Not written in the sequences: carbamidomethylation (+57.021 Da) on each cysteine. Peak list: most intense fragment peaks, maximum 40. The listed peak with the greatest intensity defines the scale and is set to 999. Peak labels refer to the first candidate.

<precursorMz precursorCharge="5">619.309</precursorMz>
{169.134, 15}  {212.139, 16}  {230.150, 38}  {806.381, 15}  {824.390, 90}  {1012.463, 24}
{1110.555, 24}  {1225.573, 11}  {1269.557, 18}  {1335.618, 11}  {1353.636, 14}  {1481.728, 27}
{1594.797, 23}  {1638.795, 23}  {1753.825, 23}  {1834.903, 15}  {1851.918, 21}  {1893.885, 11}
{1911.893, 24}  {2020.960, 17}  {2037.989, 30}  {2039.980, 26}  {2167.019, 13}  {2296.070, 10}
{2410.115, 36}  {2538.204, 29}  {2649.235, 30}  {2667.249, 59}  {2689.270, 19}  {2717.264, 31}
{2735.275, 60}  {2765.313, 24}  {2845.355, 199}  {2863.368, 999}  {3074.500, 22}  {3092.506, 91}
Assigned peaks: y7 at 824.390, y10 at 1110.555, y11 at 1225.573, y12 at 1353.636, y13 at 1481.728, y14 at 1594.797, y16 at 1851.918, y18 at 2037.989, y19 at 2167.019, y20 at 2296.070, y21 at 2410.115, y22 at 2538.204, y23 at 2667.249, y25 at 2863.368, b2 at 230.150, b18 at 2039.980, y12-H2O at 1335.618, y16-NH3 at 1834.903, y18-NH3 at 2020.960, y23-H2O at 2649.235, y25-H2O at 2845.355, b2-H2O at 212.139, prec at 3092.506
Interpretation: TKPVEKNEEADQEIKQDGTKPEENAHK (high)
PTMs: none | Calculated monoisotopic mass: 3091.5058 Da | Matched intensity: 86% | Bond coverage: 15 of 26 | Measured neutral mass: 3091.509 Da

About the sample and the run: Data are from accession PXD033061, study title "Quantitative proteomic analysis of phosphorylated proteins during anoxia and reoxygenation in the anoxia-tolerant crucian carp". The sample comes from Carassius carassius. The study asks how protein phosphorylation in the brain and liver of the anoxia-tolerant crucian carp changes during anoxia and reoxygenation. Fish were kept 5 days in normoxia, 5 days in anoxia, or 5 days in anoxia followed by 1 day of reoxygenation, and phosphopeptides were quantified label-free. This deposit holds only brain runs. Recorded for this sample: material: brain; extract: phosphopeptides (TiO2 enrichment). Digestion was done with trypsin. Instrument for these spectra: Q Exactive.